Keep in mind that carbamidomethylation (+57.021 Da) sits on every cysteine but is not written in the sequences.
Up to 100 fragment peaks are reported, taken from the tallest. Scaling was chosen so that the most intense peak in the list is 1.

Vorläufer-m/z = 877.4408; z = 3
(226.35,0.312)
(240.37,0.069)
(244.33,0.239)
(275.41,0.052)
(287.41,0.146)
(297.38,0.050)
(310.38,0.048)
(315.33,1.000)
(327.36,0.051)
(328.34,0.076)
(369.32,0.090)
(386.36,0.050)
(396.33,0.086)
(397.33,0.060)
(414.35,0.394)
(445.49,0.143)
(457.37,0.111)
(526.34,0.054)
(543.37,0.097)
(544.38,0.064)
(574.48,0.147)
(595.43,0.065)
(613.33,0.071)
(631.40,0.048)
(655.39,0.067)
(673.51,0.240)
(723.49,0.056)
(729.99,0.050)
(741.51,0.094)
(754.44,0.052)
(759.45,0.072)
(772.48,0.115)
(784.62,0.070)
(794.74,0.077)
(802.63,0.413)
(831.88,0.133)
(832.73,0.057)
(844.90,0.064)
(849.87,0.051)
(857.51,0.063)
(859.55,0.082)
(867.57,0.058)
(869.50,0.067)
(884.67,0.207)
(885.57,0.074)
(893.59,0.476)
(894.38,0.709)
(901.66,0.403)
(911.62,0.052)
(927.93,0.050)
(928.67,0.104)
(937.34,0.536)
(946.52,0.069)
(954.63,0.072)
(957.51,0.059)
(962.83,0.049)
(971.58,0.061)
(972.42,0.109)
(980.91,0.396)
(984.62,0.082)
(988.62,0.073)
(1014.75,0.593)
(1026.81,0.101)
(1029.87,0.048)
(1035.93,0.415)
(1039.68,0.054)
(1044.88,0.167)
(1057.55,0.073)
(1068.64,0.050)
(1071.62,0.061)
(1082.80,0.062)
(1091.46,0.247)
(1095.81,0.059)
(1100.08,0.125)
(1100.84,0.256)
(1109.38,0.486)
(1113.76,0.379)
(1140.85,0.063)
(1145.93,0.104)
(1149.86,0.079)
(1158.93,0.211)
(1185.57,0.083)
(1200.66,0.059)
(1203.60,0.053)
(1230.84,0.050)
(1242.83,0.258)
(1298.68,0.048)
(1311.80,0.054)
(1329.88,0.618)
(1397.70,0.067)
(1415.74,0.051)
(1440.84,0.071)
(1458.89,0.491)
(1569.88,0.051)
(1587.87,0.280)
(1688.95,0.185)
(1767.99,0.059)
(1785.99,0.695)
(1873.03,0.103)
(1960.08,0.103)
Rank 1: [Acetyl]-SNAVEQSSPTEESEVLVEVEGLKK - 99%
Elemental formula: C111H184N28O45
Calculated mass: 2629.2970 Da
Error: +1.3 ppm
Intensity explained: 63%
Cleavages seen: 20 of 23
Stretches of unproven order: S1-N2, G21-L22
Fragment annotation:
244.33: b2
275.41: y2
315.33: b3
396.33: b4-H2O
414.35: b4
445.49: y4
526.34: b5-NH3
543.37: b5
574.48: y5
673.51: y6
729.99: y13 2+
759.45: b14 2+
784.62: y7-H2O
794.74: y14 2+
802.63: y7
884.67: y16-H2O 2+ or y8-NH3
893.59: y16 2+
901.66: y8
937.34: y17 2+
980.91: y18 2+
1014.75: y9
1044.88: y19 2+
1095.81: y10-H2O
1100.08: y20-H2O 2+
1109.38: y20 2+
1113.76: y10
1149.86: y21-H2O 2+
1158.93: y21 2+
1242.83: y11
1329.88: y12
1458.89: y13
1587.87: y14
1688.95: y15
1767.99: y16-H2O
1785.99: y16
1873.03: y17
1960.08: y18

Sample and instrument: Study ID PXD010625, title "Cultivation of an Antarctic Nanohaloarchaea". Conditions of this sample: run type: fraction series; organism: Candidatus Nanohaloarchaeum antarcticus with Halorubrum lacusprofundi (enrichment co-culture); material: cells (whole cell protein extract); extract: SDS-PAGE gel slice, in-gel trypsin digest; fraction: gel slice 52-95 kDa. The peptides result from digestion with trypsin. MS/MS acquired on Orbitrap Fusion Lumos. Low-resolution MS/MS; allow 0.5 m/z on fragment masses.